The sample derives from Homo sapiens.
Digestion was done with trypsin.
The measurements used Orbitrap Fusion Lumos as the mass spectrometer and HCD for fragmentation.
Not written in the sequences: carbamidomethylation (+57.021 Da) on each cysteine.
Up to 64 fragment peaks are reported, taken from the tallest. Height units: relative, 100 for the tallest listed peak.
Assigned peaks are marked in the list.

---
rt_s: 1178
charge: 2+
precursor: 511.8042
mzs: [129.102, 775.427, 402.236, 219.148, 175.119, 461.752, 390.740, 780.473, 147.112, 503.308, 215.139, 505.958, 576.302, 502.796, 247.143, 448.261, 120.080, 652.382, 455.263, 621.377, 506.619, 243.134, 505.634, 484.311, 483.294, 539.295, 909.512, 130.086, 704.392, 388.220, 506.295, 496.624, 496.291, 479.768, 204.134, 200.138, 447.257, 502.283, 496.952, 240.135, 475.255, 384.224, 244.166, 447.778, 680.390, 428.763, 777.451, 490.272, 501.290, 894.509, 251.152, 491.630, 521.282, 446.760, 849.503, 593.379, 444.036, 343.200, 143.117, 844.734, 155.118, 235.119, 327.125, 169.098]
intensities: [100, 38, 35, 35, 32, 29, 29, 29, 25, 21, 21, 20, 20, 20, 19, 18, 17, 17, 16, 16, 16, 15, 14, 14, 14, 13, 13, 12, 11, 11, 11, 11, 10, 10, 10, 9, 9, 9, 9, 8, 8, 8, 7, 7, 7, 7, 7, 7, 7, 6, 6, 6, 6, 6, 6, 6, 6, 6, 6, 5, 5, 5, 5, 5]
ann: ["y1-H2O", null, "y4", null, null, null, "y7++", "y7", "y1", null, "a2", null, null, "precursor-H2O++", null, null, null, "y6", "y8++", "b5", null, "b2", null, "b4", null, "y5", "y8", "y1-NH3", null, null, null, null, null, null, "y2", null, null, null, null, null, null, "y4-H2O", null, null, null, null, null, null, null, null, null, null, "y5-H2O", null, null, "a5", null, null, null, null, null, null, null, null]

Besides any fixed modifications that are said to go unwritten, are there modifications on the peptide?
No, none.

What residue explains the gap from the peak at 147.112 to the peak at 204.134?
The spacing of 57.022 matches glycine (G), whose residue mass is 57.021.

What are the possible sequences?
LEKIHPTGK (99%)